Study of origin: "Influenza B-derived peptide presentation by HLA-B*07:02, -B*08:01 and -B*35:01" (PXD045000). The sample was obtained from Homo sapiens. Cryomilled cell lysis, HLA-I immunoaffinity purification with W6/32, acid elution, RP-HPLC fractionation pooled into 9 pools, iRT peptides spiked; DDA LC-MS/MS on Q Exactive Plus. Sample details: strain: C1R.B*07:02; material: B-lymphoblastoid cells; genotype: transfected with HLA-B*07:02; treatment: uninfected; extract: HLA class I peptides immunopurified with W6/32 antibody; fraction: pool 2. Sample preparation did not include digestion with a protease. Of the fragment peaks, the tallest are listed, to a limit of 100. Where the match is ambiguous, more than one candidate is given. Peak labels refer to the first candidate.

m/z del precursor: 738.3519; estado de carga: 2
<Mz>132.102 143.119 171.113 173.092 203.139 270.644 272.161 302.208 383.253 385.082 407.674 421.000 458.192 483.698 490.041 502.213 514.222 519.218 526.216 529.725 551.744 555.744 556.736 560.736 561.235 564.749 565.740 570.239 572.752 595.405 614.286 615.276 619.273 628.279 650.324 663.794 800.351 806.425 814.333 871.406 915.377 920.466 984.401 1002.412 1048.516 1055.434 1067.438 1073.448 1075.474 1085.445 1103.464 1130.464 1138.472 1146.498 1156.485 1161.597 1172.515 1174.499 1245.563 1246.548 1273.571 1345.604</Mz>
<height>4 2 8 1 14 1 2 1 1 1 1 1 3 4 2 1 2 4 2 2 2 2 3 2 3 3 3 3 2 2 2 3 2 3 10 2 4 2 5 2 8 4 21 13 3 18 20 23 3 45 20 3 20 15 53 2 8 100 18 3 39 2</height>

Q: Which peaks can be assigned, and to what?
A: 1174.499 [b11]; 1156.485 [b11-H2O]; 1085.445 [b10-H2O]; 1273.571 [b12]; 984.401 [b9-H2O]; 1103.464 [b10]; 1245.563 [a12]; 1146.498 [a11]; 203.139 [y2]; 1002.412 [b9]; 915.377 [b8]; 171.113 [a2]; 132.102 [y1]; 800.351 [b7]; 628.279 [b12-H2O++]; 458.192 [b8++]; 272.161 [internal TAV]; 663.794 [b13-H2O++]; 173.092 [internal TA]; 302.208 [y3]

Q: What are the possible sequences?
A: TPDDRSQDSTAVAL
Conf.: firm
Other contenders: none in contention